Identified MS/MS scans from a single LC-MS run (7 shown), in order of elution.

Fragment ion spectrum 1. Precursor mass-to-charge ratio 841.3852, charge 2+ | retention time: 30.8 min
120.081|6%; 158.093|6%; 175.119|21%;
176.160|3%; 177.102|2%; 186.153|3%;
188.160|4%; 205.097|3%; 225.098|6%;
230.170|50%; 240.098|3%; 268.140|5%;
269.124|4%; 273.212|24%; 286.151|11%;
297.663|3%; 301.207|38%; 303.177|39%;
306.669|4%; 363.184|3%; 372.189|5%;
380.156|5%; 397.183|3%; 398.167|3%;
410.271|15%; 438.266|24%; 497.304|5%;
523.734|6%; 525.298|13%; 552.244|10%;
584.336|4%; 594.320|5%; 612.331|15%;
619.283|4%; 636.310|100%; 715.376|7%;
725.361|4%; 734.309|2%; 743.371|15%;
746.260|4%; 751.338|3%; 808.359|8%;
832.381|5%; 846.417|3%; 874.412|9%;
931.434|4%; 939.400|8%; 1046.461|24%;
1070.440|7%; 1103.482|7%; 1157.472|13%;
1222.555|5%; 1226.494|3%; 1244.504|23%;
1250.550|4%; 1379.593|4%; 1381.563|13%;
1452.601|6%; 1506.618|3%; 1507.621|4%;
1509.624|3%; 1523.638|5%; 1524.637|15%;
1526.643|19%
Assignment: [TMT6plex]-AHSSMMGDGFEQR, probability 99%
Labelled peaks: [(120.081, "imm. F"), (158.093, "y1-NH3"), (175.119, "y1"), (177.102, "int. GF-CO"), (205.097, "int. GF"), (225.098, "int. HS"), (230.170, "whole tag"), (273.212, "a1"), (286.151, "y2-NH3"), (301.207, "b1"), (303.177, "y2"), (410.271, "a2"), (438.266, "b2"), (497.304, "a3"), (523.734, "b8²⁺"), (525.298, "b3"), (552.244, "b9²⁺"), (584.336, "a4"), (594.320, "b4-H2O"), (612.331, "b4"), (619.283, "y5-NH3"), (636.310, "y5"), (715.376, "a5"), (725.361, "b5-H2O"), (734.309, "y6-NH3"), (743.371, "b5"), (751.338, "y6"), (808.359, "y7"), (832.381, "precursor-H2O²⁺"), (846.417, "a6"), (874.412, "b6"), (931.434, "b7"), (939.400, "y8"), (1046.461, "b8"), (1070.440, "y9"), (1103.482, "b9"), (1157.472, "y10"), (1222.555, "a10"), (1226.494, "y11-H2O"), (1244.504, "y11"), (1250.550, "b10"), (1379.593, "b11"), (1381.563, "y12")]

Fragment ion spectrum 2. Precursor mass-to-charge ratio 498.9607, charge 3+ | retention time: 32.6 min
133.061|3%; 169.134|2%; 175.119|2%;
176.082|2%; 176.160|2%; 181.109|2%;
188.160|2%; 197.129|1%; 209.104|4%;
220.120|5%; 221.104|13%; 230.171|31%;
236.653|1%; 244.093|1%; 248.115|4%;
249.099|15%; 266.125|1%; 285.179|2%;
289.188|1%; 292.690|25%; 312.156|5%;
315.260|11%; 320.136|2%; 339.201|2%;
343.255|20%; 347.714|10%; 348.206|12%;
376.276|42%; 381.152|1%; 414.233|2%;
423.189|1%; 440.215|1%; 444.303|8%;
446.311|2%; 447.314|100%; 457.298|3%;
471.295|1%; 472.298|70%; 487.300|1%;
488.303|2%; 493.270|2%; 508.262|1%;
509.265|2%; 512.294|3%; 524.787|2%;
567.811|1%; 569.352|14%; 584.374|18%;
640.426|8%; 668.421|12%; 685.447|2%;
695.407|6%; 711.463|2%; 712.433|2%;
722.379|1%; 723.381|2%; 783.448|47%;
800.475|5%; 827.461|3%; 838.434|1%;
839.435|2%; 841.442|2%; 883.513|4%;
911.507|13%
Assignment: [TMT6plex]-IEPVDQHAK[TMT6plex], probability 99%
Labelled peaks: [(169.134, "int. PV-CO"), (181.109, "int. HA-CO"), (197.129, "int. PV"), (209.104, "int. HA"), (230.171, "whole tag"), (244.093, "int. DQ"), (266.125, "int. QH"), (292.690, "y3²⁺"), (312.156, "int. PVD"), (315.260, "a1"), (343.255, "b1"), (348.206, "y4-NH3²⁺"), (376.276, "y1"), (381.152, "int. DQH"), (414.233, "y5²⁺"), (440.215, "int. PVDQ"), (444.303, "a2"), (447.314, "y2"), (472.298, "b2"), (512.294, "y7²⁺"), (524.787, "b7²⁺"), (567.811, "y8-H2O²⁺"), (569.352, "b3"), (584.374, "y3"), (640.426, "a4"), (668.421, "b4"), (695.407, "y4-NH3"), (712.433, "y4"), (783.448, "b5"), (827.461, "y5"), (883.513, "a6"), (911.507, "b6")]

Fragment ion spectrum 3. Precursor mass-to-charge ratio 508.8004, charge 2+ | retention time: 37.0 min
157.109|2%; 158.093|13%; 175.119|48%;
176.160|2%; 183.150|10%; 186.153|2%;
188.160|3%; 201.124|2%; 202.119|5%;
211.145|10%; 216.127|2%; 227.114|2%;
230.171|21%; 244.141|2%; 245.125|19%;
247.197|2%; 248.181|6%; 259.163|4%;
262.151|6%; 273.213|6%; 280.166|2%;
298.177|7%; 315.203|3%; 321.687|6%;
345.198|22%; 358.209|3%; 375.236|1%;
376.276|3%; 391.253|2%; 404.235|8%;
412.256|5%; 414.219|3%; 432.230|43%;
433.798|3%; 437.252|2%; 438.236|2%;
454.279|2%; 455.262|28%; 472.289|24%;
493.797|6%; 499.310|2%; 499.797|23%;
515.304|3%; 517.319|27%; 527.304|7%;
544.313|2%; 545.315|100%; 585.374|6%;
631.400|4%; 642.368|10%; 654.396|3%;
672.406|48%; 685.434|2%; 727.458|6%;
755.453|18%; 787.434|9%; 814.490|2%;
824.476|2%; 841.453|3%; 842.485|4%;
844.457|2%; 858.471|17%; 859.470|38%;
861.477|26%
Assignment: [TMT6plex]-DSIPLSR, probability 99%
Labelled peaks: [(157.109, "y1-H2O"), (158.093, "y1-NH3"), (175.119, "y1"), (183.150, "int. IP-CO"), (201.124, "int. SI"), (211.145, "int. IP"), (230.171, "whole tag"), (244.141, "y2-H2O"), (245.125, "y2-NH3"), (262.151, "y2"), (280.166, "int. SIP-H2O"), (298.177, "int. SIP"), (345.198, "b1"), (358.209, "y3-NH3"), (375.236, "y3"), (404.235, "a2"), (414.219, "b2-H2O"), (432.230, "b2"), (454.279, "y4-H2O"), (455.262, "y4-NH3"), (472.289, "y4"), (499.797, "precursor-H2O²⁺"), (517.319, "a3"), (527.304, "b3-H2O"), (545.315, "b3"), (585.374, "y5"), (642.368, "b4"), (654.396, "y6-H2O"), (672.406, "y6"), (727.458, "a5"), (755.453, "b5"), (814.490, "a6"), (824.476, "b6-H2O"), (842.485, "b6")]

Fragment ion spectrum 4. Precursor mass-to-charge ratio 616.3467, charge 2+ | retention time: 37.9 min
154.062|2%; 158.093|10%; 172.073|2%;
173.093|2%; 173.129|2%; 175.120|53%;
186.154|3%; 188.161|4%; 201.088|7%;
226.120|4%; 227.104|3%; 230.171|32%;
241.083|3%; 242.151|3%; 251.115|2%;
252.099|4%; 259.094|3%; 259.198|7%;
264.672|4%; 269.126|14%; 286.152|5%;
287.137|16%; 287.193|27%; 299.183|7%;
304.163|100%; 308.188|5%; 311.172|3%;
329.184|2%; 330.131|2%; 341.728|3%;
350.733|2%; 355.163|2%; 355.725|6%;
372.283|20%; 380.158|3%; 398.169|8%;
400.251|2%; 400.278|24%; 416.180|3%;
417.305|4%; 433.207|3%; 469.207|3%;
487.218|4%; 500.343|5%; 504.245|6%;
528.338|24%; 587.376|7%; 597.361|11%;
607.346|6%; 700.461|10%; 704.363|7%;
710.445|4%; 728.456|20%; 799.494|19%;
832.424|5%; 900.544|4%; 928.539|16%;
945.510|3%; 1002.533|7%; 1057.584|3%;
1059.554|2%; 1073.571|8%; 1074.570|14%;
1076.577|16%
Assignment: [TMT6plex]-GLQSIAEER, probability 99%
Labelled peaks: [(158.093, "y1-NH3"), (173.093, "int. AE-CO"), (175.120, "y1"), (201.088, "int. AE"), (230.171, "whole tag"), (241.083, "int. EE-H2O"), (242.151, "int. LQ"), (259.094, "int. EE"), (259.198, "a1"), (286.152, "y2-H2O"), (287.137, "y2-NH3"), (287.193, "b1"), (304.163, "y2"), (311.172, "int. LQS-H2O"), (329.184, "int. LQS"), (330.131, "int. AEE"), (372.283, "a2"), (400.278, "b2"), (416.180, "y3-NH3"), (433.207, "y3"), (487.218, "y4-NH3"), (500.343, "a3"), (504.245, "y4"), (528.338, "b3"), (597.361, "b4-H2O"), (607.346, "precursor-H2O²⁺"), (700.461, "a5"), (704.363, "y6"), (710.445, "b5-H2O"), (728.456, "b5"), (799.494, "b6"), (832.424, "y7"), (900.544, "a7"), (928.539, "b7"), (945.510, "y8"), (1057.584, "b8")]

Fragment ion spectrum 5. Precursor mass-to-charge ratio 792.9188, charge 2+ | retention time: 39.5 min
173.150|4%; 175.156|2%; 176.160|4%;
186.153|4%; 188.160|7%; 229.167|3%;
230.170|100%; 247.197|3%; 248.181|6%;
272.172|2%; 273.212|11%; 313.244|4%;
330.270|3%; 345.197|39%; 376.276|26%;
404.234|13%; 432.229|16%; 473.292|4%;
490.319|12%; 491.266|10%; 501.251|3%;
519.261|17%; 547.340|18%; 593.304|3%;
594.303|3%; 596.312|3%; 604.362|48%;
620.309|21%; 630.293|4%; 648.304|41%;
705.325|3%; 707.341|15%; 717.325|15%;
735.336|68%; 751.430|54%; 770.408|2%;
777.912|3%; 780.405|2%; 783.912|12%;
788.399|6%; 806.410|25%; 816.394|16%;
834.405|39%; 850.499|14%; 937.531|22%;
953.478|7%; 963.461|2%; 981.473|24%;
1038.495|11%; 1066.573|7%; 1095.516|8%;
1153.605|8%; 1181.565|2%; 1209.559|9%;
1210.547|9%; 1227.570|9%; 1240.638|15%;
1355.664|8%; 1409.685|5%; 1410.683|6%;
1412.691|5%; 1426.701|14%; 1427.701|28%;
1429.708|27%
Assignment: [TMT6plex]-DSSESVFGGNK[TMT6plex], probability 99%
Labelled peaks: [(230.170, "whole tag"), (345.197, "b1"), (376.276, "y1"), (404.234, "a2"), (432.229, "b2"), (473.292, "y2-NH3"), (490.319, "y2"), (491.266, "a3"), (501.251, "b3-H2O"), (519.261, "b3"), (547.340, "y3"), (604.362, "y4"), (620.309, "a4"), (630.293, "b4-H2O"), (648.304, "b4"), (707.341, "a5"), (717.325, "b5-H2O"), (735.336, "b5"), (751.430, "y5"), (783.912, "precursor-H2O²⁺"), (806.410, "a6"), (816.394, "b6-H2O"), (834.405, "b6"), (850.499, "y6"), (937.531, "y7"), (953.478, "a7"), (963.461, "b7-H2O"), (981.473, "b7"), (1038.495, "b8"), (1066.573, "y8"), (1095.516, "b9"), (1153.605, "y9"), (1181.565, "a10"), (1209.559, "b10"), (1240.638, "y10")]

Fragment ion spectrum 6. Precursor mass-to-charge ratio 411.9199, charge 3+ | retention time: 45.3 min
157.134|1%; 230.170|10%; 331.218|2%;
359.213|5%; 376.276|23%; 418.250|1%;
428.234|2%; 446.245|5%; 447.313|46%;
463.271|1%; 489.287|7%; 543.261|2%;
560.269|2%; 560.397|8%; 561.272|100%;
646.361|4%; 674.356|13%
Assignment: [TMT6plex]-ESDILAK[TMT6plex], probability 99%
Labelled peaks: [(230.170, "whole tag"), (331.218, "a1"), (359.213, "b1"), (376.276, "y1"), (418.250, "a2"), (428.234, "b2-H2O"), (446.245, "b2"), (447.313, "y2"), (543.261, "b3-H2O"), (560.397, "y3"), (561.272, "b3"), (646.361, "a4"), (674.356, "b4")]

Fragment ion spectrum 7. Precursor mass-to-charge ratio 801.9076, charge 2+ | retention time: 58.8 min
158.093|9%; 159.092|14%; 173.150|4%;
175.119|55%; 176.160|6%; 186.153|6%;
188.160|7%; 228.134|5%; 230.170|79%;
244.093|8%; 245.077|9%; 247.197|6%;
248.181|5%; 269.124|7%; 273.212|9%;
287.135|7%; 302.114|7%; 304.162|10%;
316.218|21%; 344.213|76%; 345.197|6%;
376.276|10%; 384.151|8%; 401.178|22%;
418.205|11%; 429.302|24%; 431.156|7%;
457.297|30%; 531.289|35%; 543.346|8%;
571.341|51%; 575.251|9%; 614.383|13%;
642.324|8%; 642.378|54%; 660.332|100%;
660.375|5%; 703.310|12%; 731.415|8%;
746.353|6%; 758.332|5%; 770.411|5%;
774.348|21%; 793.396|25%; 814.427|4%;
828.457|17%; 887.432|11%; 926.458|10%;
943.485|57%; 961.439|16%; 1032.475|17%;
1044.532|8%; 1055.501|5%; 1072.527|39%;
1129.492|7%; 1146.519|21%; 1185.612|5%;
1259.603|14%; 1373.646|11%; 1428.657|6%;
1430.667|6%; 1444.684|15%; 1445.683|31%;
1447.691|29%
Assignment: [TMT6plex]-NLNAWDEINER, probability 99%
Labelled peaks: [(158.093, "y1-NH3"), (159.092, "imm. W"), (175.119, "y1"), (228.134, "int. LN"), (230.170, "whole tag"), (244.093, "int. NE"), (245.077, "int. DE"), (287.135, "y2-NH3"), (302.114, "int. WD"), (304.162, "y2"), (316.218, "a1"), (344.213, "b1"), (401.178, "y3-NH3"), (418.205, "y3"), (429.302, "a2"), (431.156, "int. WDE"), (457.297, "b2"), (531.289, "y4"), (543.346, "a3"), (571.341, "b3"), (614.383, "a4"), (642.324, "y5-H2O"), (642.378, "b4"), (660.332, "y5"), (758.332, "y6-NH3"), (793.396, "precursor-NH3²⁺"), (828.457, "b5"), (926.458, "b6-NH3"), (943.485, "b6"), (961.439, "y7"), (1032.475, "y8"), (1044.532, "a7"), (1055.501, "b7-NH3"), (1072.527, "b7"), (1129.492, "y9-NH3"), (1146.519, "y9"), (1185.612, "b8"), (1259.603, "y10")]

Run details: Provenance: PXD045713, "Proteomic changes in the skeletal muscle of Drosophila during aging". Material from Drosophila melanogaster was analysed. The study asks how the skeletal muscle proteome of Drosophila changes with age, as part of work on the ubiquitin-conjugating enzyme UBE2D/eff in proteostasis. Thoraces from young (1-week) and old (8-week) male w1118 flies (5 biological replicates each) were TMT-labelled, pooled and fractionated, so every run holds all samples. Thoraces (50 per sample) homogenised in 8 M urea, LysC/trypsin digestion, TMT 10-plex labelling, pooled, basic pH reverse-phase fractionation, acidic pH C18 nanoLC-MS/MS on Orbitrap Fusion, data-dependent HCD. The sample: run type: fraction series; strain: w1118; material: thorax (skeletal muscle), male; mixed conditions: age 1 week and 8 weeks; fraction: 11. Digestion of the proteins employed trypsin. Fragmentation by HCD; spectra measured on Orbitrap Fusion.